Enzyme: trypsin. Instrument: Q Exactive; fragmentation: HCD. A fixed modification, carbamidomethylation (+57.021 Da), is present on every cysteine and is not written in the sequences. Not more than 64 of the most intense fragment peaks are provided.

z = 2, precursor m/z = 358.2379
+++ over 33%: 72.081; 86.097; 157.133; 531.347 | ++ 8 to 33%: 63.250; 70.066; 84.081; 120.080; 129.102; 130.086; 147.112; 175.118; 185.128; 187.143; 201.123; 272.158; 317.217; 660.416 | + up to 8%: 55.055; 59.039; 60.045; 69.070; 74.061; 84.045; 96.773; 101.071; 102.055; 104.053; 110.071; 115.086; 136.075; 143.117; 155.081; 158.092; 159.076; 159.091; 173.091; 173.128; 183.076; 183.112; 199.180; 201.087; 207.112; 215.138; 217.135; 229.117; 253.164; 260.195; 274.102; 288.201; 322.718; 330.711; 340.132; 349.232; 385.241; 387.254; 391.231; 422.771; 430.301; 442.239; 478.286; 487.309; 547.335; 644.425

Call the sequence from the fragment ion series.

Precursor (2+) at m/z 358.2379: neutral mass 714.461 Da.

The y ladder begins at 19.018 (water plus a proton) and is read from the C-terminus:
y1 147.112: +128.094 = K
y2 260.195: +113.083 = L/I
y3 317.217: +57.022 = G
y4 430.301: +113.084 = L/I
y5 531.347: +101.046 = T
y6 644.425: +113.078 = L/I
Taking the last y ion from MH+ leaves 71.04 = A

Match: AITLGLK, calculated mass 714.464 Da. The steps do not tell L from I, so the letters chosen there are not shown by the ladders.

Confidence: 99%
Labelled peaks: 157.133 a2 | 86.097 immonium L/I | 531.347 y5 | 185.128 b2 | 147.112 y1 | 129.102 y1-H2O | 317.217 y3 | 84.081 immonium K-NH3 | 272.158 int. TLG | 187.143 int. IT-CO | 130.086 y1-NH3 | 430.301 y4 | 215.138 int. IT | 74.061 immonium T | 644.425 y6 | 260.195 y2 | 385.241 int. ITLG | 349.232 parent-H2O²⁺ | 322.718 y6²⁺